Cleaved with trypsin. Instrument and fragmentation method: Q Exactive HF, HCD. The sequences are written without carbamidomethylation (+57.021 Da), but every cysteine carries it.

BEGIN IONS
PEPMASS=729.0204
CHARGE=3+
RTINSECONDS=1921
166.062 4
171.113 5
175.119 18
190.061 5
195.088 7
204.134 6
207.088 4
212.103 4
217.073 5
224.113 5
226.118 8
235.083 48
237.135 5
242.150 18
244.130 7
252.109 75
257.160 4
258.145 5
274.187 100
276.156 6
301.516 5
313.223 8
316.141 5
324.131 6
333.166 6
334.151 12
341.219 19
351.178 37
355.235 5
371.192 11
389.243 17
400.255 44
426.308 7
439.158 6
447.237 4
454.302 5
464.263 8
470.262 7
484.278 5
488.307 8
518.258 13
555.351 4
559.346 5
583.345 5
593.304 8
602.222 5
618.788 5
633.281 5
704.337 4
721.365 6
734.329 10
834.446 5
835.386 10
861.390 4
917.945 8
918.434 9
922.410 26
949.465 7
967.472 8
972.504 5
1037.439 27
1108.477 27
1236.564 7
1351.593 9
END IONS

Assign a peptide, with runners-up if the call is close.
NHVLEQLDKADSTTDEDVR
Match confidence: confident

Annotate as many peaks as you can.
175.119: y(1)
224.113: a(2)
235.083: b(2)-17
237.135: HV internal
242.150: QL internal
244.130: DK internal
252.109: b(2)
257.160: y(2)-17
274.187: y(2)
333.166: b(3)-18
334.151: b(3)-17
351.178: b(3)
371.192: LEQ internal
447.237: b(4)-17
464.263: b(4)
470.262: VLEQ internal
484.278: LEQL internal
518.258: y(4)
593.304: b(5)
618.788: y(11)^2
633.281: y(5)
704.337: b(6)-17
721.365: b(6)
734.329: y(6)
834.446: b(7)
835.386: y(7)
861.390: y(15)^2
917.945: y(16)^2
922.410: y(8)
949.465: b(8)
967.472: y(17)^2
1037.439: y(9)
1108.477: y(10)
1236.564: y(11)
1351.593: y(12)

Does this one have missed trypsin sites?
The count is 1, after K9.

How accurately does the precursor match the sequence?
Theory gives m/z 729.0171; the error is then +4.5 ppm.

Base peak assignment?
You are looking at y(2) at m/z 274.187, which corresponds to the last 2 residues (VR), charge 1+.

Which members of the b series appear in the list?
b2, b3, b4, b5, b6, b7 and b8.